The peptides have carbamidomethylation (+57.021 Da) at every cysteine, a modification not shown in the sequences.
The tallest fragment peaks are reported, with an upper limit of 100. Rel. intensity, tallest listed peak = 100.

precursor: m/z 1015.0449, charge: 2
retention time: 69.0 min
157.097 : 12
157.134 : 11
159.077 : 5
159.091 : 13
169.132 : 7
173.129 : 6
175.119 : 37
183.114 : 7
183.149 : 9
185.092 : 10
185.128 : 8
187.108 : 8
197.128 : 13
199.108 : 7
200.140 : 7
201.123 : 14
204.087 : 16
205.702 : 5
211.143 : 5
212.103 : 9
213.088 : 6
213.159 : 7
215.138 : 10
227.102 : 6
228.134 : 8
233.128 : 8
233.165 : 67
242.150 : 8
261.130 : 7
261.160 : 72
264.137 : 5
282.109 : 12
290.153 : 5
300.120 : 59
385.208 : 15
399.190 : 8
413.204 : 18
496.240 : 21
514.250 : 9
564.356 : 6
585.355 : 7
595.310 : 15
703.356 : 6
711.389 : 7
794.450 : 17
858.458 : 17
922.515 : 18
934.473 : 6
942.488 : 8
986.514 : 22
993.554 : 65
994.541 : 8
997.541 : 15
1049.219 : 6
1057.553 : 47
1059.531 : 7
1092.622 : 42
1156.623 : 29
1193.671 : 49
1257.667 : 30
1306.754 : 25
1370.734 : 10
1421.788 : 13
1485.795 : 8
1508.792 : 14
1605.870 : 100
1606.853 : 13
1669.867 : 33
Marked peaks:
y1	175.119
y4	564.356
y5	711.389
y6	858.458
y7	986.514
y8	1057.553
y9	1156.623
y10	1257.667
y11	1370.734
y12	1485.795
y14	1669.867
b2	261.160
y7-64	922.515
y8-64	993.554
y9-64	1092.622
y10-64	1193.671
y11-64	1306.754
y12-64	1421.788
y14-64	1605.870
a2	233.165
int(PSD-18)	282.109
int(PSD)	300.120
int(VPSD)	399.190
int(PSDL)	413.204
int(PSDLT)	514.250
Candidate peptides:
#1 FLVPSDLTVAQFM[+15.9949]YIIR 0.99
Modifications: oxidation on M13
Elemental formula: C96H149N21O25S
Calculated mass: 2028.0754 Da
Mass error: -0.1 ppm
Intensity explained: 67%
Backbone bonds with an ion: 12 of 16
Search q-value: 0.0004
Neutral mass: 2028.075 Da

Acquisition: Recorded for this sample: organism: Meandrina meandrites; material: coral nubbin (tissue with skeleton). Enzyme used for proteolysis: trypsin. Mass spectrometer: Orbitrap Fusion Lumos.